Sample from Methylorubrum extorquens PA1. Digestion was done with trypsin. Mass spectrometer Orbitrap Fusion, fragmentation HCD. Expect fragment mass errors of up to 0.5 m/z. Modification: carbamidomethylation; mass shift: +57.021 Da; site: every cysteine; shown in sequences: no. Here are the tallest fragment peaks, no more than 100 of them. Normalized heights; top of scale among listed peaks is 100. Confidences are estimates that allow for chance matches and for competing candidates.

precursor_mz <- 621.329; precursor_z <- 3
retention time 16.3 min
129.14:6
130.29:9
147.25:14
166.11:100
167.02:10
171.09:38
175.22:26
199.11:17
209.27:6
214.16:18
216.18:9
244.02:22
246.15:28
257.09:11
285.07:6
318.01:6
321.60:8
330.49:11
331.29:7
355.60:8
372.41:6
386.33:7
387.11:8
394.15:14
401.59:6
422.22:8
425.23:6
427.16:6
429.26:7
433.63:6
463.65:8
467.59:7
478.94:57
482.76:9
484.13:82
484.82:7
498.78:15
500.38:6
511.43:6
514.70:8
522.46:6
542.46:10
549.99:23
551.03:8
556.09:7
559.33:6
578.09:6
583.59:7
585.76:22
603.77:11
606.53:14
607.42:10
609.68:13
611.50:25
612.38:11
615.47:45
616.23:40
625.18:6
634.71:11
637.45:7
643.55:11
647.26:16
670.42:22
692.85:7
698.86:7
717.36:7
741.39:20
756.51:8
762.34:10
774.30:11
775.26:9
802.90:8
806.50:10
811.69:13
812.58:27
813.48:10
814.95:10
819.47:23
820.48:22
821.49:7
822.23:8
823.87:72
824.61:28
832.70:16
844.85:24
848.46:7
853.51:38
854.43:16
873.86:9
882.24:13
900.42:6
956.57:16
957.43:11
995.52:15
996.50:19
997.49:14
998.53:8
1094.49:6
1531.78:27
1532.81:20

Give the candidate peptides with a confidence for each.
{"VVVDRSPSSSSTTVERR": "near certain, 99%"}

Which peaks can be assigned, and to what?
ion	m/z
y2(2+)	166.11
a2	171.09
y1	175.22
b2	199.11
y13(3+)	484.13
b10-H2O(2+)	498.78
y14(3+)	522.46
y4	559.33
y11(2+)	603.77
precursor-H2O(3+)	615.47
y12(2+)	647.26
b14-H2O(2+)	692.85
y15-H2O(2+) or y15-NH3(2+)	823.87
y15(2+)	832.70
b16(2+)	844.85
y7	848.46
y16(2+)	882.24
b10-H2O	996.50
b10-H2O+i	997.49
b15	1531.78
b15+i	1532.81

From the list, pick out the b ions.
b2, b15 and b16.

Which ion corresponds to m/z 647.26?
At m/z 647.26 the ion is y12(2+), which denotes the last 12 residues (SPSSSSTTVERR), charge 2+.

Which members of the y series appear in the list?
y1, y2, y4, y7, y11, y12, y13, y14, y15 and y16.

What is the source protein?
Secreted protein (KEC54_17130, A0AAX3WBC0), residues 35 to 51; the same sequence is also encoded elsewhere (other genes: 1).